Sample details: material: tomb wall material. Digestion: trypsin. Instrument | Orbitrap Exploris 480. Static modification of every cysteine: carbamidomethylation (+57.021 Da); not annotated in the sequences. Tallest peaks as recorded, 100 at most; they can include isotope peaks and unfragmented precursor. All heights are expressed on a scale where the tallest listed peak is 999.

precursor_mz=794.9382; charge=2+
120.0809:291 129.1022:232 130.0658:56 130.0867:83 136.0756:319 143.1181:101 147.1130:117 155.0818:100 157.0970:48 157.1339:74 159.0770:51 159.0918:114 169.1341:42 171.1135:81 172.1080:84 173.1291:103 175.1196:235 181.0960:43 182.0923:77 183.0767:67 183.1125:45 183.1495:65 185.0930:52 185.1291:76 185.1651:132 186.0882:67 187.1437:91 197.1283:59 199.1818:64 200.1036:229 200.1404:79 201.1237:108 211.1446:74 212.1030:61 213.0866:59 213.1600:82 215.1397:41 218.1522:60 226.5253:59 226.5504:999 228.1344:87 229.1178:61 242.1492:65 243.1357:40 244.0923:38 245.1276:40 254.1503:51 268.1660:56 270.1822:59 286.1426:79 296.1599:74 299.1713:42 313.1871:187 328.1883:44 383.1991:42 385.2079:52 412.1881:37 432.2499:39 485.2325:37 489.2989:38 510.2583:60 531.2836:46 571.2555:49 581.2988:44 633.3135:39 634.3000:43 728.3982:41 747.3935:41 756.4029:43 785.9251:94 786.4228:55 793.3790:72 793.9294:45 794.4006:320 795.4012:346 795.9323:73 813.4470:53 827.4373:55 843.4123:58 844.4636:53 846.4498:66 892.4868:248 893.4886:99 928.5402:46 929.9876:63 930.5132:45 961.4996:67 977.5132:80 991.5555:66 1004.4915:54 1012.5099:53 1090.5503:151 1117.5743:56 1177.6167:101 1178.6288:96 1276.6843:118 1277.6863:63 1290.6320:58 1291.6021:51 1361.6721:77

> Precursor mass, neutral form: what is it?
1587.862 Da [(m/z − 1.00728) × 2].

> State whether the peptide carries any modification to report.
No, there is none to report.

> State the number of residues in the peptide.
16 amino acid residues.

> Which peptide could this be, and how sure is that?
#1 QAIVDAVFQGAATVAK, 0.99

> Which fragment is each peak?
| m/z | ion |
|---|---|
| 147.11 | y1 +K |
| 218.15 | y2 +A |
| 489.30 | y5 +ATV |
| 892.49 | y9 |
| 991.56 | y10 +V |
| 1177.62 | y12 +DA |
| 1276.68 | y13 +V |
| 200.10 | b2 +QA |
| 313.19 | b3 +I |
| 844.46 | b8 |
| 129.10 | y1-H2O |
| 130.09 | y1-NH3 |
| 200.14 | y2-H2O |
| 201.12 | y2-NH3 |
| 728.40 | y8-NH3 |
| 182.09 | b2-H2O |
| 183.08 | b2-NH3 |
| 296.16 | b3-NH3 |
| 510.26 | b5-NH3 |
| 581.30 | b6-NH3 |
| 827.44 | b8-NH3 |
| 1012.51 | b10-NH3 |
| 172.11 | a2 |
| 785.93 | prec-H2O++ |
| 328.19 | internal IVD |
| 385.21 | internal VDAV |
| 120.08 | imm F |
| 786.42 | prec-H2O++ 13C |
| 893.49 | y9 13C |
| 1178.63 | y12 13C |
| 1277.69 | y13 13C |

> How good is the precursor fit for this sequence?
Theoretical m/z = 794.9383, thus error = -0.1 ppm.

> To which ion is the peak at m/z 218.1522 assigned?
That's y2 at m/z 218.1522, in other words the last 2 residues (AK), charge 1+.